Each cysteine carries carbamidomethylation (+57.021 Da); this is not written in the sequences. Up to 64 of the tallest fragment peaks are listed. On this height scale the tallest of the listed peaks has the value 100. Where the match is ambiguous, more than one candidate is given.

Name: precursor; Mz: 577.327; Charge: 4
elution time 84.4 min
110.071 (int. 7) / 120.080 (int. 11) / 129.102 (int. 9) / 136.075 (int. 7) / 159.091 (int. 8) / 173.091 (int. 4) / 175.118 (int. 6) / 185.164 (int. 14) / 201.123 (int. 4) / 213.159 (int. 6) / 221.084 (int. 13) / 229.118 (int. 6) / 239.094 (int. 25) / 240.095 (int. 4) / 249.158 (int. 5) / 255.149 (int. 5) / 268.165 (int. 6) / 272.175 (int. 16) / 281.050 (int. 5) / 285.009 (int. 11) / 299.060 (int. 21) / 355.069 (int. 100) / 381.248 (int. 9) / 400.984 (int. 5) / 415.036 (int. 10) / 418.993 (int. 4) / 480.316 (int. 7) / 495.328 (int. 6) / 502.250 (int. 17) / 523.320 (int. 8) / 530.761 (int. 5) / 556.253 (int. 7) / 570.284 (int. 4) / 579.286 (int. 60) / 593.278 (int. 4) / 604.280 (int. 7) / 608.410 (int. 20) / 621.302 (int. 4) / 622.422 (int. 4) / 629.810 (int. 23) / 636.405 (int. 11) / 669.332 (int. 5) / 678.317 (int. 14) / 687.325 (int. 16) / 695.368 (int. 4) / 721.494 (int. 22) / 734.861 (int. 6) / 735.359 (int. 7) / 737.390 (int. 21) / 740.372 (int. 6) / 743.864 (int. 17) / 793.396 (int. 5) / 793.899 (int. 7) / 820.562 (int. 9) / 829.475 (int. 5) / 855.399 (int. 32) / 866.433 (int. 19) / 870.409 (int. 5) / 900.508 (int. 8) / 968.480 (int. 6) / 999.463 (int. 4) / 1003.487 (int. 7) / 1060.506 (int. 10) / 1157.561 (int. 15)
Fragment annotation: 175.118: y1 +R; 737.390: y6; 866.433: y7 +E; 1003.487: y8 +H; 502.250: y8^2; 1060.506: y9 +G; 530.761: y9^2; 1157.561: y10 +P; 579.286: y10^2; 629.810: y11^2 +T; 687.325: y12^2 +D; 743.864: y13^2 +I; 793.396: y14^2 +V; 495.328: b5; 608.410: b6 +L; 721.494: b7 +L; 820.562: b8 +V; 570.284: y10-18^2; 621.302: y11-17^2; 678.317: y12-18^2; 734.861: y13-18^2; 735.359: y13-17^2; 185.164: internal LV-28; 201.123: internal ID-28; 213.159: internal LV; 229.118: internal ID; 268.165: internal PGL; 381.248: internal PGLL; 480.316: internal PGLLV; 110.071: imm H; 120.080: imm F; 793.899: y14^2 M+1
Best candidate: LKVPGLLVIDTPGHESFTNLR
Estimated confidence: leaning, 80%
Not ruled out: LKVPGILVIDTPGHESFTNLR [doubtful, 15%]
Leucine and isoleucine cannot be told apart here.

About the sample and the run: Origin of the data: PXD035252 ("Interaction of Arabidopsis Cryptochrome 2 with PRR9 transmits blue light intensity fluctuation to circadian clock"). The sample originates from Arabidopsis thaliana. The sample: genotype: PRR9:PRR9-GFP transgenic; material: seedlings; treatment: blue light 40 µmol m-2 s-1; time: 5 h blue light from ZT0 (ZT5); medium: MS medium with 3% sucrose; extract: GFP-Trap immunoprecipitation of PRR9-GFP, on-bead trypsin digest. The peptides come from proteins digested with trypsin. The fragmentation method was HCD, and the measurements were made on Orbitrap Fusion Lumos.